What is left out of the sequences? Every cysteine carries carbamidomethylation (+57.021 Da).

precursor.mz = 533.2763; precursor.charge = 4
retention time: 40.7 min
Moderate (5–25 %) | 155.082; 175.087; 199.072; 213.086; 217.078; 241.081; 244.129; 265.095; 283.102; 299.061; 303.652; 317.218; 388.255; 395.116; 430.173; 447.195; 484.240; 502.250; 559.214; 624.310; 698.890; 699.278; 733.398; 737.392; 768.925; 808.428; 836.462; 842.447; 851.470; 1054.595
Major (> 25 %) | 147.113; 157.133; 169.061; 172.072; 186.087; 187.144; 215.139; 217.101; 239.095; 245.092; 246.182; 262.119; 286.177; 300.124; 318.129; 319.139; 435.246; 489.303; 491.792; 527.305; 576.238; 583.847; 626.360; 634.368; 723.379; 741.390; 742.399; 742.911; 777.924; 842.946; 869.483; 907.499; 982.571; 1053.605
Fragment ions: 869.483 -> y8, 527.305 -> y10++, 741.390 -> y7, 187.144 -> int. TL-CO, 626.360 -> y6, 262.119 -> b2, 147.113 -> y1, 319.139 -> b3, 1053.605 -> y10, 245.092 -> b2-NH3, 186.087 -> int. GQ, 246.182 -> y2, 634.368 -> y12++, 491.792 -> y9++, 723.379 -> y7-H2O, 982.571 -> y9, 318.129 -> int. SET, 286.177 -> int. TLA, 215.139 -> int. TL, 583.847 -> y11++, 777.924 -> y15++, 172.072 -> int. NG, 435.246 -> y8++, 489.303 -> y5, 576.238 -> b5, 430.173 -> b4-NH3, 317.218 -> y3, 559.214 -> b5-NH3, 388.255 -> y4, 768.925 -> y15-H2O++, 733.398 -> y14-H2O++, 698.890 -> y13++, 851.470 -> y8-H2O, 244.129 -> int. KD, 447.195 -> b4, 842.447 -> y16++
What it could be:
#1 FNGQEASETLAIKDHTAAVK [99%]
Formula: C92H148N26O32 | Error: +0.4 ppm | Intensity explained: 67% | Bond coverage: 17 of 19 | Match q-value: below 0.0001 | Protein: Acetate kinase (ackA, Q8DS57) | Location: 46-65 | Measured neutral mass: 2129.076 Da | Order not shown by the fragments: F1-N2, A6-S7

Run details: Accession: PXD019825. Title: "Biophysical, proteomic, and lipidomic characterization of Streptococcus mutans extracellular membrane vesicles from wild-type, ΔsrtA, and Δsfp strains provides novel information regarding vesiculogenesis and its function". The sample was sourced from Streptococcus mutans serotype C. Sample details: material: cytoplasmic membrane; medium: Terleckyj defined medium; genotype: srtA deletion. The proteins had been digested by trypsin. Run on Q Exactive HF.